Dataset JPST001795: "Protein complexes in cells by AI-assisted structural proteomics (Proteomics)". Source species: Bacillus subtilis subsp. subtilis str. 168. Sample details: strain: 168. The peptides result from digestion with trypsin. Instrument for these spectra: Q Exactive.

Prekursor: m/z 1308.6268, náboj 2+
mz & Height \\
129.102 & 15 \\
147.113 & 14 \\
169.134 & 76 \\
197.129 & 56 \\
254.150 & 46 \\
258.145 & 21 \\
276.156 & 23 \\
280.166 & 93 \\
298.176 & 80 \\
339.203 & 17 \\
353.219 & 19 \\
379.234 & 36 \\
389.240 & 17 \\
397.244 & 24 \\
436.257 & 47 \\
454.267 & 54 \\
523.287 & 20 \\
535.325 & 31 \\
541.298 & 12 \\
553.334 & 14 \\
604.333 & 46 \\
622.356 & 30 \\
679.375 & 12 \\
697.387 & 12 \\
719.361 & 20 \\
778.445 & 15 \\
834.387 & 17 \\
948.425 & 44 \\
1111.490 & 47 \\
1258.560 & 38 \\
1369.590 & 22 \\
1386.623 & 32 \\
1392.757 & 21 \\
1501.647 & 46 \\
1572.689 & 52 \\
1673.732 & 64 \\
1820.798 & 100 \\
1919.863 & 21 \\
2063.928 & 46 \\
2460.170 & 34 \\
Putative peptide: GVPVTVGSVFTADQFYNDDSQIEK
Confidence: very high
Calculated mass: 2615.2391 Da; Intensity explained: 91%; Bonds covered: 20 of 23; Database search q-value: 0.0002; Measured neutral mass: 2615.239 Da; Residues whose order the peaks leave open: G1-V2, G7-S8, S20-Q21
Assigned peaks: a2 = 129.10 | y1 = 147.11 | int(VP-28) = 169.13 | int(VP) = 197.13 | b3 = 254.15 | y2-18 = 258.15 | y2 = 276.16 | int(PVT-18) = 280.17 | int(PVT) = 298.18 | b4 = 353.22 | y3 = 389.24 | int(VPVT) = 397.24 | b5-18 = 436.26 | b5 = 454.27 | b6-18 = 535.33 | int(PVTVGS) = 541.30 | b6 = 553.33 | y5 = 604.33 | b8-18 = 679.38 | b8 = 697.39 | y6 = 719.36 | b9-18 = 778.45 | y7 = 834.39 | y8 = 948.43 | y9 = 1111.49 | y10 = 1258.56 | y11-17 = 1369.59 | y11 = 1386.62 | y12 = 1501.65 | y13 = 1572.69 | y14 = 1673.73 | y15 = 1820.80 | y16 = 1919.86 | y18 = 2063.93 | y22 = 2460.17